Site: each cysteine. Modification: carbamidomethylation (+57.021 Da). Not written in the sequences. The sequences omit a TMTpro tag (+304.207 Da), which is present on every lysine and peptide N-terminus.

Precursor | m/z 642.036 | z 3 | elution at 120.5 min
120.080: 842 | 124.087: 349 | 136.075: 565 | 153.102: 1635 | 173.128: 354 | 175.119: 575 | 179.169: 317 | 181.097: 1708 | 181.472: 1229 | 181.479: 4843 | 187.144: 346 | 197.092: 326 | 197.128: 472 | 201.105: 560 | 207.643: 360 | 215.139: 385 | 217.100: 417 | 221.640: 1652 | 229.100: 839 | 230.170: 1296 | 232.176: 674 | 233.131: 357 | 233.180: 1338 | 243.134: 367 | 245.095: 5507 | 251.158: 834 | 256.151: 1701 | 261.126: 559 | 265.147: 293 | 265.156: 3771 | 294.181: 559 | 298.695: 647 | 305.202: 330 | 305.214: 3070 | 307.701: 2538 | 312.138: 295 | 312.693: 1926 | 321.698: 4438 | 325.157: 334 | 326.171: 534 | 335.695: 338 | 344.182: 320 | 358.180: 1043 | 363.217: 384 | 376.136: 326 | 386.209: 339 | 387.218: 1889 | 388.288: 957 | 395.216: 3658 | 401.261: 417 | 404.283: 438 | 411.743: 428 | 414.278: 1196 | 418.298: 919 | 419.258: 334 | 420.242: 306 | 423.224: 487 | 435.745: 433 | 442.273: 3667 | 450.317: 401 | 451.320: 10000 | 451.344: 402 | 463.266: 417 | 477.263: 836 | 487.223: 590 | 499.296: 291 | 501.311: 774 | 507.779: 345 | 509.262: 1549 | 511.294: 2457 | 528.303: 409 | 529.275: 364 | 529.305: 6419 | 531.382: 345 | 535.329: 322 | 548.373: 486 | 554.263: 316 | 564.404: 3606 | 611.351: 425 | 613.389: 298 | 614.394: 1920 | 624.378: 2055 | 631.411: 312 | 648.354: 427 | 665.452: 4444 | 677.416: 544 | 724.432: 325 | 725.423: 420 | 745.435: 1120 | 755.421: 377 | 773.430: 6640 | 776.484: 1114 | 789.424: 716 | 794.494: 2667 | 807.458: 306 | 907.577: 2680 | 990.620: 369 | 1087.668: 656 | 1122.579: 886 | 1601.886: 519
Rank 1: HSLMPM[Oxidation]LETLK
Certainty: secure
PTMs: oxidation on M6 | Monoisotopic mass: 1923.0819 Da | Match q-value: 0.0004 | Protein: Apolipoprotein A-I (Apoa1, Q00623) | Location: 237-247 | Protein's organism: Mus musculus | Observed mass: 1923.086 Da
Ions assigned:
451.32,y(1)+
564.40,y(2)+
665.45,y(3)+
794.49,y(4)+
907.58,y(5)+
442.27,b(1)+
221.64,b(1)++
529.31,b(2)+
265.16,b(2)++
321.70,b(3)++
773.43,b(4)+
387.22,b(4)++
435.75,b(5)++
509.26,b(6)++
776.48,y(4)-H2O+
990.62,y(6)-CH4SO+
1087.67,y(7)-CH4SO+
511.29,b(2)-H2O+
256.15,b(2)-H2O++
624.38,b(3)-H2O+
312.69,b(3)-H2O++
755.42,b(4)-H2O+
414.28,a(1)+
501.31,a(2)+
614.39,a(3)+
745.44,a(4)+
187.14,internal TL-CO
197.13,internal TL-H2O
201.11,internal MP-CO
215.14,internal TL
217.10,internal PM[Oxidation]-CO
229.10,internal MP
233.13,internal M[Oxidation]L-CO
243.13,internal LE
245.10,internal PM[Oxidation]
261.13,internal M[Oxidation]L
326.17,internal LET-H2O
344.18,internal LET
358.18,internal PM[Oxidation]L
376.14,internal MPM[Oxidation]
487.22,internal PM[Oxidation]LE
305.21,intact tag

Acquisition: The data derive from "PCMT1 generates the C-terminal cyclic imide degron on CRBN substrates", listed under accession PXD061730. The study's record names Homo sapiens and Mus musculus. Sample conditions: run type: fraction series; material: hippocampus; tmt channels: wild type and Crbn knockout mice (4 each); fraction: 7. For digestion, trypsin was used. Spectra were acquired by HCD fragmentation; the instrument was Orbitrap Eclipse.